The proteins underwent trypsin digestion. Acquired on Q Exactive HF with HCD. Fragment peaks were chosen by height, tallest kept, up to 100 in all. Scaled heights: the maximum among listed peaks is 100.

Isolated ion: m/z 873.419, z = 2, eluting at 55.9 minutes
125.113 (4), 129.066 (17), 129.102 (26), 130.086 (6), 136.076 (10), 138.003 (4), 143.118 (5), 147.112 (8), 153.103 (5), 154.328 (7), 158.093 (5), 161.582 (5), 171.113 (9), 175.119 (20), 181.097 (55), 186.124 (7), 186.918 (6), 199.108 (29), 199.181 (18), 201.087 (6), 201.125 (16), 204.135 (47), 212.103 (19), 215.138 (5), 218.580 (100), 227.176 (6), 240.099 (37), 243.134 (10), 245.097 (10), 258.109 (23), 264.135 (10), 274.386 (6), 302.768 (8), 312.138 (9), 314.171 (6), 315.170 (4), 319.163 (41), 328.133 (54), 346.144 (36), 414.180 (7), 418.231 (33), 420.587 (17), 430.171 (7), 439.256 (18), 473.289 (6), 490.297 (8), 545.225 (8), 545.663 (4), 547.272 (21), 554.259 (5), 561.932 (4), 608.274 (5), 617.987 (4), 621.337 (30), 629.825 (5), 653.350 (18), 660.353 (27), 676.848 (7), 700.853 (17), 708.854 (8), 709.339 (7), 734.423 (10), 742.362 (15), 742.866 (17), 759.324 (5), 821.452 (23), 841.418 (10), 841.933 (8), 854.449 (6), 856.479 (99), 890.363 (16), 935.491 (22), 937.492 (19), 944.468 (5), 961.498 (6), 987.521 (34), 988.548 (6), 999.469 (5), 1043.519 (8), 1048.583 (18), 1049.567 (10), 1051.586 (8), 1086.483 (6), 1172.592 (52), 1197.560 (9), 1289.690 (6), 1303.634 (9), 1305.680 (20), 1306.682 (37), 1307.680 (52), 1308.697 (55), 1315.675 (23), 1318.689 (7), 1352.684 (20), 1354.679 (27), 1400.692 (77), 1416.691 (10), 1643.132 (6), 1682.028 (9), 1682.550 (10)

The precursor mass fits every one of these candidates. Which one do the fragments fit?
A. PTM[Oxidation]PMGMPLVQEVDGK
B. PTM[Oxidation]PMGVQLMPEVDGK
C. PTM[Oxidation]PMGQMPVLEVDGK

Answer: C
b and y ions with a match: 11 for A, 11 for B and 17 for C.

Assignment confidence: 0.99
Labelled peaks:
y1-H2O 129.102
y1-NH3 130.086
y1 147.112
a2 171.113
b2-H2O 181.097
y2-H2O 186.124
b2 199.108
y2 204.135
y3 319.163
b3-H2O 328.133
b3 346.144
internal PMGQ 414.180
y4 418.231
internal PVLE 439.256
internal PMGQM 545.225
y5 547.272
internal PVLEVD 653.350
y6 660.353
y13 2+ 700.853
b7 759.324
p-CH4SO 2+ 841.418
y8 856.479
b8 890.363
y9 987.521
b10 1086.483
y11 1172.592
y12 1303.634
y13 1400.692